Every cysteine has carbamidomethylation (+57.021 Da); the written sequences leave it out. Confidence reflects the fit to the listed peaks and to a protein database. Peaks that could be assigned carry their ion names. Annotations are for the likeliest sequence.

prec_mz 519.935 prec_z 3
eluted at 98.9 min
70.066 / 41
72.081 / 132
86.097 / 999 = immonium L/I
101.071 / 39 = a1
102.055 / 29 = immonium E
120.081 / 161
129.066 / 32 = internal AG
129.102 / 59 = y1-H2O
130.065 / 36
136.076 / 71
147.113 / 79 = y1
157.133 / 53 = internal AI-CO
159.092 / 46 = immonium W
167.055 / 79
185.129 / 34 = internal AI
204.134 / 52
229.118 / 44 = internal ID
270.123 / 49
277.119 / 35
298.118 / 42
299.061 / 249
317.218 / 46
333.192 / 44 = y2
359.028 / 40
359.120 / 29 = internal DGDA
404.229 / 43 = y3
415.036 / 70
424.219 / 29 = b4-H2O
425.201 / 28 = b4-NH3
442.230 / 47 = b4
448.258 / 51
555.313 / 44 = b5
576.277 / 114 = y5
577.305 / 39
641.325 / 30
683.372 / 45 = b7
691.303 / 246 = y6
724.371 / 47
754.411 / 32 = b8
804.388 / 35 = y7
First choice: QLEAIAGAIDGDAWK
Assignment confidence: 99%
Lower-ranked matches: none
Mods: none | Elemental formula: C69H108N18O23 | Calculated mass: 1556.7835 Da | Bonds covered: 9 of 14 | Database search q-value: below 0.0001 | Protein match: Triosephosphate isomerase (CNAG_02035, J9VT31) | Position in protein: 145-159 | Neutral mass: 1556.783 Da | Residues the ladder does not order: Q1-A4, A6-G7, G11-D12

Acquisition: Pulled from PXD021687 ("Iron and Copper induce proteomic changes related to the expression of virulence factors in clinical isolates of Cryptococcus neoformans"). Derived from Cryptococcus neoformans VNI. Sample details: strain: clinical isolate 2807 (VNI); material: cytoplasmic protein extract of yeast cells; medium: minimal medium. Proteins were digested with trypsin. Measurements were performed with Q Exactive HF as the instrument.